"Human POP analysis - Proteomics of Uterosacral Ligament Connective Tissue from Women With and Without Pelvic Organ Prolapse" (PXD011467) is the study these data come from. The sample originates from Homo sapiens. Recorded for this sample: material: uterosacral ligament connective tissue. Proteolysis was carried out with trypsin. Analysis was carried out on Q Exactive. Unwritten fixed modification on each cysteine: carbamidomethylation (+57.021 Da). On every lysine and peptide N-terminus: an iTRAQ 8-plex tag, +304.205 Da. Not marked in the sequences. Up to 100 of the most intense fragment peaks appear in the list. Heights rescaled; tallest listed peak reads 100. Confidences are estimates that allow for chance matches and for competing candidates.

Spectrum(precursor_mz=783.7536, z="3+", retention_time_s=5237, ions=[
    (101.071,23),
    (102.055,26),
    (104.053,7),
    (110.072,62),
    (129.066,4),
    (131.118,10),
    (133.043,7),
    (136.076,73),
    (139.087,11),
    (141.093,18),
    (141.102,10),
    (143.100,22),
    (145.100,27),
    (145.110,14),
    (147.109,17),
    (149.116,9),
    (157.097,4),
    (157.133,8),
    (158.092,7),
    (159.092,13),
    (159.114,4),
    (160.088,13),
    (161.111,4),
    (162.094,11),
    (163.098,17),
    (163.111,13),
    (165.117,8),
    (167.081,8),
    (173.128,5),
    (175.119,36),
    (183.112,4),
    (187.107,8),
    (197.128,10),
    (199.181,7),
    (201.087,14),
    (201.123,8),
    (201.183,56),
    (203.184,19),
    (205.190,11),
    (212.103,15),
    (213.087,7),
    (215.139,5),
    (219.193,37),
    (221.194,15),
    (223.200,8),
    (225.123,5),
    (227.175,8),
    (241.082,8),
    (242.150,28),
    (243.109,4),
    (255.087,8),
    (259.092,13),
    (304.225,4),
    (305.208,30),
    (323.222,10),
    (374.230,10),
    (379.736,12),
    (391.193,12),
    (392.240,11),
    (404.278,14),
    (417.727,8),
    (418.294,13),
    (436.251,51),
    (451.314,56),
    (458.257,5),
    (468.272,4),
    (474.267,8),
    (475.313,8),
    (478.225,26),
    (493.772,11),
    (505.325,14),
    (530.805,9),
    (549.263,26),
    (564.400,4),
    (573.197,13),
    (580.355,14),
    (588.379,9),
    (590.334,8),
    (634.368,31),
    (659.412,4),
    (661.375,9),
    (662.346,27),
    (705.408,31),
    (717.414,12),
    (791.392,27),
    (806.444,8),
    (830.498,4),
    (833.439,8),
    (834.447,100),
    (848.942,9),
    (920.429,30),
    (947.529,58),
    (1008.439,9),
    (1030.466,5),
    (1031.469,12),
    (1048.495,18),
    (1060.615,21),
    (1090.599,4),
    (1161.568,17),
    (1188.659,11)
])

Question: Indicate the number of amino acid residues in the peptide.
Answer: Length: 18 residues.

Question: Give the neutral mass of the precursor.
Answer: First m/z − 1.00728, then × 3: 2348.239 Da.

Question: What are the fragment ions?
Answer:
175.119 → y1
391.193 → y3
478.225 → y4
549.263 → y5
662.346 → y6
791.392 → y7
920.429 → y8
1048.495 → y9
1161.568 → y10
392.240 → b1
505.325 → b2
634.368 → b3
705.408 → b4
834.447 → b5
947.529 → b6
1060.615 → b7
1188.659 → b8
158.092 → y1-NH3
1030.466 → y9-H2O
1031.469 → y9-NH3
101.071 → imm Q
102.055 → imm E

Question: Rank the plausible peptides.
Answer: SLEAEILQLQEELASSER, probability 99%

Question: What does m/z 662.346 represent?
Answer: m/z 662.346 represents y6, namely the last 6 residues (LASSER), charge 1+.

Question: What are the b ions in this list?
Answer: b1, b2, b3, b4, b5, b6, b7 and b8.

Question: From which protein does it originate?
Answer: Myosin-10 (MYH10, P35580), residues 1684 to 1701.